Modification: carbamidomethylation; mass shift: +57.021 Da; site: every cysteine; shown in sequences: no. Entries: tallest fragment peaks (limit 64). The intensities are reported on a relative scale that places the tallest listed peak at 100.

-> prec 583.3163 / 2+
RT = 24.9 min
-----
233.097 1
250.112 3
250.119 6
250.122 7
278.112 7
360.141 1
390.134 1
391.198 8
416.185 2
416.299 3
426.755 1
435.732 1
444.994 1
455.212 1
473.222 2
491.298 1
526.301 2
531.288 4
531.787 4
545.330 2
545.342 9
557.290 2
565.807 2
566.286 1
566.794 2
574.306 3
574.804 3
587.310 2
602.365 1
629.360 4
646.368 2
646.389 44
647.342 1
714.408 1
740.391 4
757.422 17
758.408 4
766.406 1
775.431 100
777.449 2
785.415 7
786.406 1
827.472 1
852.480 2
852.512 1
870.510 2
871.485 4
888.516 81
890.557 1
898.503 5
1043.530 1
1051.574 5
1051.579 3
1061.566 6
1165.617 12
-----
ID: NYIETEIKR (prob. 0.99)
Modified residues: none
Chemical formula: C51H84N14O17
Monoisotopic mass: 1164.6139 Da
Share of listed intensity explained: 79%
Backbone bonds with an ion: 6 of 8
Protein match: Transcription termination/antitermination protein NusG (nusG, A0A3M7L621)
Neutral mass: 1164.618 Da
Order not fixed by the main ion series: I7-R9
Peak annotations:
- 250.119: a2+
- 278.112: b2+
- 360.141: internal ETE
- 391.198: b3+
- 416.299: y3+
- 473.222: internal IETE
- 545.342: y4+
- 574.306: prec-H2O++
- 574.804: prec-NH3++
- 629.360: y5-NH3+
- 646.389: y5+
- 757.422: y6-H2O+
- 758.408: y6-NH3+
- 775.431: y6+
- 870.510: y7-H2O+
- 871.485: y7-NH3+
- 888.516: y7+
- 1051.579: y8+
- 1165.617: prec+

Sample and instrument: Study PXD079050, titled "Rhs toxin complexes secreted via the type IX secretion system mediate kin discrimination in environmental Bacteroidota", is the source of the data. Organism(s): Chryseobacterium nematophagum. Conditions of this sample: material: culture supernatant (secreted proteins); time: overnight culture; extract: TCA precipitation. The peptides result from digestion with trypsin. Acquired on timsTOF HT.